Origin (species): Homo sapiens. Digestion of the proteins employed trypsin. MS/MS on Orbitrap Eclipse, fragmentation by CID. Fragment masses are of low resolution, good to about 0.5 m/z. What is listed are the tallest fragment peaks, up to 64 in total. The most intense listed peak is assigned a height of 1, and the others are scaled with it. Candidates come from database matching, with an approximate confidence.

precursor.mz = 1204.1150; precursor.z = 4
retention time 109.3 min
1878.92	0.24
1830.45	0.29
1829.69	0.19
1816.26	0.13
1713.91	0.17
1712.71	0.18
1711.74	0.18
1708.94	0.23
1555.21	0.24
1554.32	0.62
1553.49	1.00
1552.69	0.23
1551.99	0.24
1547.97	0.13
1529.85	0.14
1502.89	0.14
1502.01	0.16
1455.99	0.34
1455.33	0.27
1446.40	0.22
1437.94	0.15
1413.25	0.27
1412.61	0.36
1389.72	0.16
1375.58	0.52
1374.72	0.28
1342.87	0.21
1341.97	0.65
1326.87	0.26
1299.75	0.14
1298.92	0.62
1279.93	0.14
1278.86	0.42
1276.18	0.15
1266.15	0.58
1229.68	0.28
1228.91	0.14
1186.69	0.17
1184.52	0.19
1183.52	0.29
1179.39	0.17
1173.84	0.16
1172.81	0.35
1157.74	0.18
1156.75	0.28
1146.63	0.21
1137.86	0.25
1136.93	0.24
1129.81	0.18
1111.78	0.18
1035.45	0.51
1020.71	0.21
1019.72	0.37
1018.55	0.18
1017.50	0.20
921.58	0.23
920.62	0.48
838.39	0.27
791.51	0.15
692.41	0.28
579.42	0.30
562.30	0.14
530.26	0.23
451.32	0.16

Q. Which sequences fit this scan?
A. (tmtpro)-EC(cam)EDVMDWINDK(tmtpro)EAIVTSEELGQDLEHVEVLQK(tmtpro), secure, 99%

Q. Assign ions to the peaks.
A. y1+ = 451.32; y2-NH3+ = 562.30; y2+ = 579.42; y3+ = 692.41; y4+ = 791.51; b4+ = 838.39; y5+ = 920.62; y5+ 13C = 921.58; y6+ = 1019.72; y6+ 13C = 1020.71; y17++ = 1129.81; y7+ = 1156.75; y7+ 13C = 1157.74; b14++ = 1172.81; y18++ = 1179.39; b7+ = 1183.52; b7+ 13C = 1184.52; b16++ = 1278.86; b28+++ = 1298.92; y21-H2O++ = 1326.87; b29+++ = 1341.97; b30+++ = 1374.72; b31+++ = 1412.61; b20++ = 1502.01; y22++ = 1551.99; b11+ = 1711.74; b11+ 13C = 1712.71; y26++ = 1816.26; b26++ = 1829.69

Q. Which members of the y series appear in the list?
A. y1, y2, y3, y4, y5, y6, y7, y17, y18, y22 and y26.